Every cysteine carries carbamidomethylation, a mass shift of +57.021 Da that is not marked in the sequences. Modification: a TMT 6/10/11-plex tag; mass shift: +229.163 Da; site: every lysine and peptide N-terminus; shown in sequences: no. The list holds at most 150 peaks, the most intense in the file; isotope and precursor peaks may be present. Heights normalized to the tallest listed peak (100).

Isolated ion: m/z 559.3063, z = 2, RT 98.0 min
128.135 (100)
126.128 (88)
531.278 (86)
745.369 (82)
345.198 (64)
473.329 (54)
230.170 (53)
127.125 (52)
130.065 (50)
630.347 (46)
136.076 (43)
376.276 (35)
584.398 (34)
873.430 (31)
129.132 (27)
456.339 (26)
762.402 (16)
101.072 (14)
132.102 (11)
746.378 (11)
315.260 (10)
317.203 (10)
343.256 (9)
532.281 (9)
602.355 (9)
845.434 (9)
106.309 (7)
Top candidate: DWVDQIL
Estimated confidence: secure, 99%
Calculated monoisotopic mass: 1116.6018 Da | Explained intensity: 71% | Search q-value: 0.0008 | Source protein: chymotrypsin (ctrb.3, Q561U4) | Position in protein: 256-262 | Organism: Danio rerio | Observed mass: 1116.598 Da | Order not fixed by the main ion series: none
Interpreted peaks: Imm-Q (101.072), reporter ion (126.128), reporter ion (127.125), reporter ion (128.135), reporter ion (129.132), y1 (132.102), cleaved tag (230.170), a1 (317.203), b1 (345.198), b2 (531.278), b2 iso1 (532.281), a3 (602.355), b3 (630.347), b4 (745.369), b4 iso1 (746.378), a5 (845.434), b5 (873.430)

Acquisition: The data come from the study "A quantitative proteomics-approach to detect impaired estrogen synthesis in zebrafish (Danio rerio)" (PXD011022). The sample was prepared from Danio rerio. Experimental condition: material: liver; time: 21 days exposure. Digestion was done with trypsin. Acquired on Q Exactive.